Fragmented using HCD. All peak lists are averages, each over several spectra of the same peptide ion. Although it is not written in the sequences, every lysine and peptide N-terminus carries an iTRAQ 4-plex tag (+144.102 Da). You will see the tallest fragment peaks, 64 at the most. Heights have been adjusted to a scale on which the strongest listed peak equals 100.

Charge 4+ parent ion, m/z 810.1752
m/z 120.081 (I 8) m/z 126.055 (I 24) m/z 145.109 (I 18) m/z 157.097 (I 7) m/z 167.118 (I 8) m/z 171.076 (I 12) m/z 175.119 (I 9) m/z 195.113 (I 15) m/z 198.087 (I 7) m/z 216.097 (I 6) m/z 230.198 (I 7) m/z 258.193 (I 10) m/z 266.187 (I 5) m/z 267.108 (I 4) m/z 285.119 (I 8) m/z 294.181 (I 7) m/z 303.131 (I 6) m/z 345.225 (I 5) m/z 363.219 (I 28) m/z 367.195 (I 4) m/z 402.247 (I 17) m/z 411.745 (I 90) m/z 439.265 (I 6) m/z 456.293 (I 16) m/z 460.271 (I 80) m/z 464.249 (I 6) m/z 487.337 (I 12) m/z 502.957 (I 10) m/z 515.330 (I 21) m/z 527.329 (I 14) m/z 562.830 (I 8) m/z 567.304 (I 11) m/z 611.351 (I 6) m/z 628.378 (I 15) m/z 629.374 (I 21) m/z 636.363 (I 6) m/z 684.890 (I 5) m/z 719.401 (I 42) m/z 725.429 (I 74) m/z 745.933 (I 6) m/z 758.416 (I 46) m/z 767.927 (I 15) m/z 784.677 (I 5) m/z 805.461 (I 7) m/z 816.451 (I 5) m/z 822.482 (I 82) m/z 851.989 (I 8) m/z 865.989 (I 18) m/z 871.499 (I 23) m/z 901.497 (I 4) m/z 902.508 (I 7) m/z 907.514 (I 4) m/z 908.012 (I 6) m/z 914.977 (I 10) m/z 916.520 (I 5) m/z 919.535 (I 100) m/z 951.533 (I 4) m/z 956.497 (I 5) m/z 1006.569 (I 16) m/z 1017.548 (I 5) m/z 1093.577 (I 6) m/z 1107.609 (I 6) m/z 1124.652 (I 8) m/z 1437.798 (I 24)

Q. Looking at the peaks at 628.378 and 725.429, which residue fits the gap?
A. Subtraction gives 97.051, which matches the residue mass of proline (P) (97.053).

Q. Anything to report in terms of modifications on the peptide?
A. Yes: phosphorylation on S12.

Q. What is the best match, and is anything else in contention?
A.
1. LSGINEIPRPFS(+79.97)PPVTSNTSPPPTAPLAR (confidence 0.99)

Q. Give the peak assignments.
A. 175.119 y1 | 456.293 y4 | 527.329 y5 | 628.378 y6 | 725.429 y7 | 363.219 y7(2+) | 822.482 y8 | 411.745 y8(2+) | 919.535 y9 | 460.271 y9(2+) | 1006.569 y10 | 1107.609 y11 | 258.193 b1 | 345.225 b2 | 402.247 b3 | 515.330 b4 | 629.374 b5 | 758.416 b6 | 871.499 b7 | 1124.652 b9 | 562.830 b9(2+) | 611.351 b10(2+) | 684.890 b11(2+) | 914.977 b15(2+) | 439.265 y4-NH3 | 805.461 y8-NH3 | 902.508 y9-NH3 | 951.533 b8-NH3 | 1437.798 b12-H3PO4 | 719.401 b12-H3PO4(2+) | 767.927 b13-H3PO4(2+) | 816.451 b14-H3PO4(2+) | 865.989 b15-H3PO4(2+) | 916.520 b16-H3PO4(2+) | 956.497 b16-H2O(2+) | 230.198 a1 | 487.337 a4 | 167.118 int. PP-CO | 195.113 int. PP | 198.087 int. NT-H2O | 216.097 int. NT | 285.119 int. TSN-H2O | 294.181 int. PPV | 303.131 int. TSN | 367.195 int. PPTA | 464.249 int. PPPTA | 120.081 imm. F | 145.109 cleaved tag

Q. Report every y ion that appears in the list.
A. y1, y4, y5, y6, y7, y8, y9, y10 and y11.

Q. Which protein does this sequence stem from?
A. F-BAR domain only protein 2 (Fcho2, Q3UQN2), residues 476 to 504.